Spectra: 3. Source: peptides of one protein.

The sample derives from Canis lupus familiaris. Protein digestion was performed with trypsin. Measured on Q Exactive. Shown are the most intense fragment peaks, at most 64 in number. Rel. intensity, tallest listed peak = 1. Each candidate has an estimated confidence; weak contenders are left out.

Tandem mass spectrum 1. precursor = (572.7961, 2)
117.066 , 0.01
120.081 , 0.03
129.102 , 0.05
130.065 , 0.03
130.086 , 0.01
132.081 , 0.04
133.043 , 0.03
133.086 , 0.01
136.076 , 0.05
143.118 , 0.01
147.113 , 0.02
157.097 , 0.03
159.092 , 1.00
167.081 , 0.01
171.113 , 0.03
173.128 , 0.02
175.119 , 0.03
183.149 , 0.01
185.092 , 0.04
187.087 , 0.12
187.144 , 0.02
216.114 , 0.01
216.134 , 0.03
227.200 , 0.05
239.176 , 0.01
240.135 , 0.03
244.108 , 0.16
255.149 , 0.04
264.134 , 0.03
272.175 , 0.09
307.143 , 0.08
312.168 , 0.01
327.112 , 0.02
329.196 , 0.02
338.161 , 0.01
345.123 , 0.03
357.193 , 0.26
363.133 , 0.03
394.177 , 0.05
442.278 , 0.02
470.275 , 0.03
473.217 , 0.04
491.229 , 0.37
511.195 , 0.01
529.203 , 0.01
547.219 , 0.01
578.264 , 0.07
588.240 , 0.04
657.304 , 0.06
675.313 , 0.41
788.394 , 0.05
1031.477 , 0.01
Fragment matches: y1 +K = 147.113; y2 +C[Carbamidomethyl] = 307.143; y3 +S = 394.177; y4 +P = 491.229; y5 +S = 578.264; y6 +P = 675.313; y6++ = 338.161; y7 +I = 788.394; b2 +LG = 171.113; b3 +W = 357.193; b4 +I = 470.275; y1-H2O = 129.102; y1-NH3 = 130.086; y4-H2O = 473.217; y6-H2O = 657.304; a2 = 143.118; a3 = 329.196; internal-PS-CO = 157.097; internal-PS-H2O = 167.081; internal-PS = 185.092; internal-GW-CO = 216.114; internal-GW = 244.108; internal-PSC[Carbamidomethyl]-H2O = 327.112; internal-PSC[Carbamidomethyl] = 345.123; immonium C(cam) = 133.043; immonium W = 159.092
Interpretation: LGWIPSPSC[Carbamidomethyl]K (high)

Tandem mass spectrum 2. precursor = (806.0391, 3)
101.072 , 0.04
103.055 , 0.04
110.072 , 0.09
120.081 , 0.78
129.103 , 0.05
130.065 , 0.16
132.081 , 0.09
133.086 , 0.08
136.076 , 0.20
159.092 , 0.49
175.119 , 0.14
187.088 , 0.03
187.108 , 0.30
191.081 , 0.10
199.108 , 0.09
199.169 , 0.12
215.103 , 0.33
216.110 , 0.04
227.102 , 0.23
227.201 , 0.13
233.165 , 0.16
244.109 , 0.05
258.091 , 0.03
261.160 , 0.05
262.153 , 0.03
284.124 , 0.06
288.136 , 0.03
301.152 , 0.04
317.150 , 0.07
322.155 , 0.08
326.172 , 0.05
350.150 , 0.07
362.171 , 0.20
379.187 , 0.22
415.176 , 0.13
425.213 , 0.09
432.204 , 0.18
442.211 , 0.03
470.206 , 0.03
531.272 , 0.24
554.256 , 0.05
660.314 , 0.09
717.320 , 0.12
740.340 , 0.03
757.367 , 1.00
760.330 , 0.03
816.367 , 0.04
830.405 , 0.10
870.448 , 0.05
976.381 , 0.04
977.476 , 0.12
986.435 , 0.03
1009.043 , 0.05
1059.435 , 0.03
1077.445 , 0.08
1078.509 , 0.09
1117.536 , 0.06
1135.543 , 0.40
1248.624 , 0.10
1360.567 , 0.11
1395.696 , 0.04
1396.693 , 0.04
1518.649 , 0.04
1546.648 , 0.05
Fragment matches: y1 +R = 175.119; y3 +PC[Carbamidomethyl] = 432.204; y4 +V = 531.272; y5 +E = 660.314; y6 +P = 757.367; y6++ = 379.187; y7 +I = 870.448; b2 +YW = 350.150; b6 = 816.367; b8 +C[Carbamidomethyl]T = 1077.445; b11 +PEG = 1360.567; b12 +W = 1546.648; y3-NH3 = 415.176; y6-NH3 = 740.340; b8-H2O = 1059.435; a2 = 322.155; a12 = 1518.649; internal-TP = 199.108; internal-PE = 227.102; internal-GW = 244.109; internal-PC[Carbamidomethyl] = 258.091; internal-PEG = 284.124; internal-PEV = 326.172; internal-PEGW = 470.206; immonium H = 110.072; immonium Y = 136.076; immonium W = 159.092
Interpretation: YWESIHC[Carbamidomethyl]TPEGWIPEVPC[Carbamidomethyl]R (high)
Looks chimeric with: DVFLGTFLYEYSR/2 at m/z 805.40, with b2 = 215.103; y2 = 262.153; b3 = 362.171; y3 = 425.213; y4 = 554.256; y5 = 717.320; y6 = 830.405; y7 = 977.476; y9 = 1135.543; y10 = 1248.624; y11 = 1395.696

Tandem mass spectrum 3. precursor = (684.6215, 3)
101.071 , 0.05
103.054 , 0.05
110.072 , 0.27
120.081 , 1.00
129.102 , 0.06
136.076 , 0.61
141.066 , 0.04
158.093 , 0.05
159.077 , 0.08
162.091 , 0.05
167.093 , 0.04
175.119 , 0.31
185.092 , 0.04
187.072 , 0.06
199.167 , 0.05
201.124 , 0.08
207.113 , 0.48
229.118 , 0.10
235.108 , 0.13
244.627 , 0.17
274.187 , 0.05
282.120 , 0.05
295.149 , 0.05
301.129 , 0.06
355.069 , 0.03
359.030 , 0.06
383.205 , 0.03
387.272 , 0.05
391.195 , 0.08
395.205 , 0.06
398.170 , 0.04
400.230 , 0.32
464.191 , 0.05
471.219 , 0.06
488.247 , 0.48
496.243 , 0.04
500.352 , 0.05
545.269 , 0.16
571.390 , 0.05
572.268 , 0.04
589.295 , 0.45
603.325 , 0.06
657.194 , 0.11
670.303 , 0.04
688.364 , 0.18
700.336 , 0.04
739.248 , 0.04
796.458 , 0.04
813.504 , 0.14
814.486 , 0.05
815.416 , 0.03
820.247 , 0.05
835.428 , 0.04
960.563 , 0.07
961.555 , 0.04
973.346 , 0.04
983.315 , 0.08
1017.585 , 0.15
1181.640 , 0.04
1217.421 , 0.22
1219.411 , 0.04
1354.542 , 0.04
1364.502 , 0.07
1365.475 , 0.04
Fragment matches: y1 +R = 175.119; y3 +SE = 391.195; y4 +P = 488.247; y4++ = 244.627; y5 +T = 589.295; y5++ = 295.149; y6 +V = 688.364; y7 +F = 835.428; b2 +SF = 235.108; b3 +Y = 398.170; b7 = 973.346; b9 +ED = 1217.421; b10 +F = 1364.502; y1-NH3 = 158.093; y4-NH3 = 471.219; y5-NH3 = 572.268; a2 = 207.113; internal-PS = 185.092; internal-VT = 201.124; internal-YH = 301.129; internal-YYH = 464.191; immonium H = 110.072; immonium F = 120.081; immonium Y = 136.076
Interpretation: SFYYHC[Carbamidomethyl]DEDFVTPSER (high)

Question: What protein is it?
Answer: Complement factor H (CFH, A0A8C0S2A6).

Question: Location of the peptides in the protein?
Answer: LGWIPSPSCK (254-263), SFYYHCDEDFVTPSER (350-365), YWESIHCTPEGWIPEVPCR (366-384).

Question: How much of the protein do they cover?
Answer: 45 of 1233 residues; coverage 4%.